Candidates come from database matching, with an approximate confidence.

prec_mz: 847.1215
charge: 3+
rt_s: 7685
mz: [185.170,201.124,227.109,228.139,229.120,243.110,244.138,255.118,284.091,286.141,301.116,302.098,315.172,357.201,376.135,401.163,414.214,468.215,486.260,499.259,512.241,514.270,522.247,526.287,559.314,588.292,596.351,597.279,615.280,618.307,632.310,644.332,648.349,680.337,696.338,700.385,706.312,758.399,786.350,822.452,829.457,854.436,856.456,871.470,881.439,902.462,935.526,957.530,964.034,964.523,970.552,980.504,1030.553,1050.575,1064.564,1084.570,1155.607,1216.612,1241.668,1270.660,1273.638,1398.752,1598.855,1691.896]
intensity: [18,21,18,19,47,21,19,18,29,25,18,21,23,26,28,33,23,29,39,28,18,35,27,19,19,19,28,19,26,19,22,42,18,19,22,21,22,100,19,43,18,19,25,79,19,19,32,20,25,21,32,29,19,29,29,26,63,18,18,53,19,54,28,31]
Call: VEGDIVTVQSLKDANVINQNVQR
Confidence: secure, 99%
Formula: C107H183N33O38
Precursor error: +1.0 ppm
Explained intensity: 39%
Bonds covered: 12 of 22
Peak identities: a2+ (201.124); b2+ (229.120); int. EGD-H2O (284.091); b3+ (286.141); int. DAN (301.116); int. EGD (302.098); b4+ (401.163); y4-NH3+ (499.259); y6+ (758.399); y7-NH3+ (854.436); y7+ (871.470); y17++ (964.034); y8+ (970.552); y9+ (1084.570); y10+ (1155.607); y11+ (1270.660); y12+ (1398.752); y14+ (1598.855)

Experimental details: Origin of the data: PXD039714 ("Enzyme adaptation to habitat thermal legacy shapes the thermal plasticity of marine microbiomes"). Sample details: organism: marine sediment microbial community; material: marine sediment proteome. The digestion used trypsin. Which instrument? TripleTOF 5600.